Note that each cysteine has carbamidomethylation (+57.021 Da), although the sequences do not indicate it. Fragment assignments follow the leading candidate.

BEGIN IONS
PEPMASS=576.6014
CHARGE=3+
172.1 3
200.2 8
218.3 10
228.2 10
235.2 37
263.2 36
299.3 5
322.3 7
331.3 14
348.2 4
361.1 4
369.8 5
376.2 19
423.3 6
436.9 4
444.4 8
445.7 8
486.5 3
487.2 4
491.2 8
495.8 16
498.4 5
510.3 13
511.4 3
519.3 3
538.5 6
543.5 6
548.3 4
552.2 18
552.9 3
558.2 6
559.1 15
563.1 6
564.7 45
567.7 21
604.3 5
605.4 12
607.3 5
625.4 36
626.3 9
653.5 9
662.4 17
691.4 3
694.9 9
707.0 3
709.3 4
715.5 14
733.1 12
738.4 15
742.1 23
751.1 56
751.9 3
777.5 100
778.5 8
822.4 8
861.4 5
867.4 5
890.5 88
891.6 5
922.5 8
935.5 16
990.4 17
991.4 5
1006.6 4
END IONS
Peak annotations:
mz,ion
200.2,a2
228.2,b2
299.3,b3
322.3,y2
369.8,y6++
423.3,y3
495.8,b9++
498.4,y8++
510.3,y4
511.4,y4 iso1
552.2,b10++
604.3,b6
607.3,y5-H2O
625.4,y5
626.3,y5 iso1
653.5,b12++
694.9,b13-H2O++
715.5,y12++
738.4,y6
742.1,y13-H2O++
751.1,y13++
777.5,b14++
861.4,b8
867.4,y7
990.4,b9
991.4,b9 iso1
Possible peptides:
1) NLASSMEQELDSTFR - firm
Chemical formula: C71H114N20O28S; Theoretical neutral mass: 1726.7832 Da; Error: -0.5 ppm; Explained intensity: 47%; Bonds covered: 11 of 14; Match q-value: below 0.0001; Precursor neutral mass: 1726.782 Da

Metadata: The sample was prepared from Magallana gigas. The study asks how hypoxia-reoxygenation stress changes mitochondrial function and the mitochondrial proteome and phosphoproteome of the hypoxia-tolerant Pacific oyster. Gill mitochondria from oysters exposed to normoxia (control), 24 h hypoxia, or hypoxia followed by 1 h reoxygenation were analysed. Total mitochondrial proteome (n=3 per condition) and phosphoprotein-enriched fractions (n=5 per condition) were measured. Conditions of this sample: material: gill mitochondria; extract: phosphoprotein-enriched mitochondrial proteins. Digested with trypsin. Fragment tolerance: 0.5 m/z.